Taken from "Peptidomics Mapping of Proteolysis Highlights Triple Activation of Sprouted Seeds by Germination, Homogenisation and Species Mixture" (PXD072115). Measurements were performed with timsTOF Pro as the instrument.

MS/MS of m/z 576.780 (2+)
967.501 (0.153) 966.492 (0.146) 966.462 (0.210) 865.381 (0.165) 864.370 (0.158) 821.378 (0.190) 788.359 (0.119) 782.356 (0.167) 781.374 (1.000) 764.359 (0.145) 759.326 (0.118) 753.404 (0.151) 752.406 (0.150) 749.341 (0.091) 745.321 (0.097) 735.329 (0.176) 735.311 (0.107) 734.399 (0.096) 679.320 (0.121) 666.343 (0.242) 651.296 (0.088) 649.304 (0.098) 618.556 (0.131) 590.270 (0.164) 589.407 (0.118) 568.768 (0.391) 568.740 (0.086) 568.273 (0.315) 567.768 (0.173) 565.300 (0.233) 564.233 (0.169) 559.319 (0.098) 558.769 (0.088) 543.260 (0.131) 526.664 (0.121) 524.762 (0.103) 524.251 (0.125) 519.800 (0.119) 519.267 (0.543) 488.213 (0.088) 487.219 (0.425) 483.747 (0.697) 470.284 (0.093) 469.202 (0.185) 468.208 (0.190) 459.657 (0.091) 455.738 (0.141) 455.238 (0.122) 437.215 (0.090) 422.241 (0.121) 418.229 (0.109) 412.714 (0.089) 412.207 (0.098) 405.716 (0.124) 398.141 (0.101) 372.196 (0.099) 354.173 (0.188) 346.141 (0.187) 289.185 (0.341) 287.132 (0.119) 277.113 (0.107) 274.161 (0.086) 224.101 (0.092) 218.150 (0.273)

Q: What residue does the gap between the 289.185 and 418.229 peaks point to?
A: That is a gap of 129.044, so it matches glutamate (E) (residue mass 129.043).

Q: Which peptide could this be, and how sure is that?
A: DAGKDTFEAAK
Confidence: confident, 99%

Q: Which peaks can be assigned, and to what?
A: 218.150 [y2], 289.185 [y3], 354.173 [b4-H2O], 418.229 [y4], 455.238 [y8²⁺], 455.738 [y8²⁺ isotope], 468.208 [b9²⁺], 469.202 [b5-H2O], 483.747 [y9²⁺], 487.219 [b5], 519.267 [y10²⁺], 565.300 [y5], 567.768 [precursor-H2O²⁺], 568.273 [precursor-NH3²⁺], 666.343 [y6], 735.329 [b7], 764.359 [y7-NH3], 781.374 [y7], 864.370 [b8], 865.381 [b8 isotope], 966.492 [y9], 967.501 [y9 isotope]